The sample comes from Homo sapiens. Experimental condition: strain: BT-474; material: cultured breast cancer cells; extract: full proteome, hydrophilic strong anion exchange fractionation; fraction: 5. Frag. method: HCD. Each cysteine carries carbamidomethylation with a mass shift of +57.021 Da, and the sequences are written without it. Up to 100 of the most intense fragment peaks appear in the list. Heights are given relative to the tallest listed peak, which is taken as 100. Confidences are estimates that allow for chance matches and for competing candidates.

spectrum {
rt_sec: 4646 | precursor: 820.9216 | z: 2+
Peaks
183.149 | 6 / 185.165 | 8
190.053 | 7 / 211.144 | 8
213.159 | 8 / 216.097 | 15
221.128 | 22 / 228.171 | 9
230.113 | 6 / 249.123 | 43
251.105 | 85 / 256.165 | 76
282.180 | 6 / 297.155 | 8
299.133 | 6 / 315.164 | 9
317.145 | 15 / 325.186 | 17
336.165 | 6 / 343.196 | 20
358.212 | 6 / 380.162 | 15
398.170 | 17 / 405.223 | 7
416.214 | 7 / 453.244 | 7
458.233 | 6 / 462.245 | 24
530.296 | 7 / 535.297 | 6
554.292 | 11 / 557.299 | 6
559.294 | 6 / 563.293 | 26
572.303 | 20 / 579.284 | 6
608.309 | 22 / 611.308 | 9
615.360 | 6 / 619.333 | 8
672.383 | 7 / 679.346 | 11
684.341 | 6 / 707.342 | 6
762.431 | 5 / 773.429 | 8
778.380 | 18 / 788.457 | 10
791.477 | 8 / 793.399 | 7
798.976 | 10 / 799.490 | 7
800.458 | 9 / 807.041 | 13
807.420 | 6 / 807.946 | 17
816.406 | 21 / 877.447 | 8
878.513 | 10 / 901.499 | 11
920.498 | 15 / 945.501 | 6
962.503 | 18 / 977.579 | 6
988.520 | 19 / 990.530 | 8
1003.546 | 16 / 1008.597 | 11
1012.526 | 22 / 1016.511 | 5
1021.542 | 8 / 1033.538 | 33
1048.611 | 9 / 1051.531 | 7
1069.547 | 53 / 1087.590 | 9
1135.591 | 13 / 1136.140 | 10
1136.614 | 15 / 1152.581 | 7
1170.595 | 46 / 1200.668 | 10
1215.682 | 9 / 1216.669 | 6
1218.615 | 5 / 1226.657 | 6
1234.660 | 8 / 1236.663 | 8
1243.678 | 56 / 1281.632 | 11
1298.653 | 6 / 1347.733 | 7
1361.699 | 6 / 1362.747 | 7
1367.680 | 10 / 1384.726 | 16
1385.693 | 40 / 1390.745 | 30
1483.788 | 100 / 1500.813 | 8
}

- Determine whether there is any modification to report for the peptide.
  Yes, list carbamylation on the N-terminus.

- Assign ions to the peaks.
  251.11 = y2 +TM, 398.17 = y3 +F, 608.31 = y5 +PI, 679.35 = y6 +A, 816.41 = y7 +H, 1012.53 = y9 +PV, 1069.55 = y10 +G, 1170.60 = y11 +T, 1298.65 = y12 +Q, 1385.69 = y13 +S, 256.17 = b2 +(+43.01)-LV, 343.20 = b3 +S, 572.30 = b5 +QT, 962.50 = b9, 1033.54 = b10 +A, 1243.68 = b12 +PI, 1390.75 = b13 +F, 380.16 = y3-H2O, 1051.53 = y10-H2O, 1152.58 = y11-H2O, 1281.63 = y12-NH3, 1367.68 = y13-H2O, 684.34 = y13-H2O^2, 325.19 = b3-H2O, 453.24 = b4-H2O, 554.29 = b5-H2O, 611.31 = b6-H2O, 1016.51 = b10-NH3, 1226.66 = b12-NH3, 228.17 = a2, 1215.68 = a12, 1362.75 = a13, 183.15 = int PI-CO, 211.14 = int PI, 216.10 = int SQ, 221.13 = int FT-CO, 230.11 = int QT, 249.12 = int FT, 282.18 = int API, 297.16 = int VSQ-H2O, 299.13 = int SQT-H2O, 315.16 = int VSQ, 317.15 = int SQT, 358.21 = int PIF, 405.22 = int PVHA, 416.21 = int VSQT, 615.36 = int PVHAPI

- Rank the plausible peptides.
  1) (+43.01)-LVSQTGPVHAPIFTM (prob. 99%)

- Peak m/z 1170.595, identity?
  m/z 1170.595 is assigned as y11, that is, the last 11 residues (TGPVHAPIFTM), charge 1+.

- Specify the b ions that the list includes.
  b2, b3, b5, b9, b10, b12 and b13.

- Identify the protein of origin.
  Interleukin enhancer-binding factor 3 (ILF3, Q12906), residues 420 to 434.